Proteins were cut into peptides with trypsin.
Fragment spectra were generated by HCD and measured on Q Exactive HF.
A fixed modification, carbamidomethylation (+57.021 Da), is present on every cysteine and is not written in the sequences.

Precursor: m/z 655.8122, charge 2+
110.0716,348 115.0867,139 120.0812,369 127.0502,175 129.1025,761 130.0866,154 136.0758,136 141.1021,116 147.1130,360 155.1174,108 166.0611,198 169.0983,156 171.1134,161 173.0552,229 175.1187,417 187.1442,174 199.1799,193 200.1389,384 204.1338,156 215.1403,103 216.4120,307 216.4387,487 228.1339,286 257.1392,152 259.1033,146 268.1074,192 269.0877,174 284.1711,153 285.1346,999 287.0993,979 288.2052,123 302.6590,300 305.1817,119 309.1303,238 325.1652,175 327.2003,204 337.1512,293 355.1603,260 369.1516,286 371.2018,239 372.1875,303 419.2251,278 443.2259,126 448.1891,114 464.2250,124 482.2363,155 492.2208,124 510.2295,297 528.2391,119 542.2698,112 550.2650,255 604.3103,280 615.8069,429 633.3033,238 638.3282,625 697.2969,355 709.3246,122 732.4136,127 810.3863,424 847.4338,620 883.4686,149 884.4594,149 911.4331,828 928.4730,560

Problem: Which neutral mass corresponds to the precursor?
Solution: Evaluating 2 × (m/z − 1.00728) gives 1309.610 Da.

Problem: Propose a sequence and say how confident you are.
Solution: {"GDNITLM(ox)MNTGK": "probable, 90%", "GDNITLMM(ox)NTGK": "outside chance, 5%"}

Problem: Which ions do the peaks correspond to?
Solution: 147.11 -> y1, 204.13 -> y2, 305.18 -> y3, 419.23 -> y4, 550.27 -> y5, 697.30 -> y6, 810.39 -> y7, 911.43 -> y8, 173.06 -> b2, 287.10 -> b3, 129.10 -> y1-H2O, 130.09 -> y1-NH3, 633.30 -> y6-CH4SO, 847.43 -> y8-CH4SO, 269.09 -> b3-H2O, 259.10 -> a3